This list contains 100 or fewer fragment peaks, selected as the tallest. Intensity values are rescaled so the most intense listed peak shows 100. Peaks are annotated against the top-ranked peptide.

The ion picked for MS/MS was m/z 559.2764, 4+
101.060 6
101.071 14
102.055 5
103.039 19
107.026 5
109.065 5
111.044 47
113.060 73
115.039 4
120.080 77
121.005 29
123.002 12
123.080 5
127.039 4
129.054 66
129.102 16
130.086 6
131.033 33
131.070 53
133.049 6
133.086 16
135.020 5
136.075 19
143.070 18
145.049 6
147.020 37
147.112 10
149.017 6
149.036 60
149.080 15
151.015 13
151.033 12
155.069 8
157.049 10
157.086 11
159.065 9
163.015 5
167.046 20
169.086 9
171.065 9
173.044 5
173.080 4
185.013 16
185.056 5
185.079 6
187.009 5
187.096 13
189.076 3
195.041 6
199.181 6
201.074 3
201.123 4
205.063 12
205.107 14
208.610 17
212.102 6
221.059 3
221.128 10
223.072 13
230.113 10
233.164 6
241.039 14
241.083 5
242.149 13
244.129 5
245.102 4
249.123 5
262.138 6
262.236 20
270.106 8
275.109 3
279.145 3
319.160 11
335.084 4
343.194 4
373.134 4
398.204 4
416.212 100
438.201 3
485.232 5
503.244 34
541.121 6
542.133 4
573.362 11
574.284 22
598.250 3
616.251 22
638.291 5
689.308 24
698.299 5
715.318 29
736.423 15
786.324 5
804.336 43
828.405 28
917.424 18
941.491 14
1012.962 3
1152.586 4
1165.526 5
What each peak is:
147.112,y1 +K
262.138,y2 +D
319.160,y3 +G
416.212,y4 +P
208.610,y4^2
503.244,y5 +S
574.284,y6 +A
689.308,y7 +D
804.336,y8 +D
917.424,y9 +L
1165.526,y11 +TF
244.129,b2 +DK
616.251,b5 +DQE
715.318,b6 +V
828.405,b7 +L
941.491,b8 +L
129.102,y1-18
130.086,y1-17
398.204,y4-18
485.232,y5-18
786.324,y8-18
638.291,y12-18^2
598.250,b5-18
698.299,b6-17
1152.586,b10-18
270.106,int(PGD)
343.194,int(LQT)
373.134,int(DQE)
101.071,Imm-Q
102.055,Imm-E
120.080,Imm-F
Sequence: DKDQEVLLQTFLDDASPGDK
Certainty: 0.99
Lower-ranked matches: none found
Mods: none; Chemical formula: C96H152N24O37; Error: +0.7 ppm; Matched intensity: 38%; Source protein: Apolipoprotein B-100 (APOB, P04114); Protein positions: 538-557; Species: Homo sapiens; Order not shown by the fragments: D1-K2, D3-E5, T10-F11

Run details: The biological source of the sample is Homo sapiens. Sample conditions: material: high density lipoprotein (HDL) particles; clinical group: healthy control; fraction: SCX salt step 200 mM; method: 2D SCX/RP LC-MS/MS, Q Exactive. Proteolytic enzyme: trypsin. Method used for fragmentation: HCD.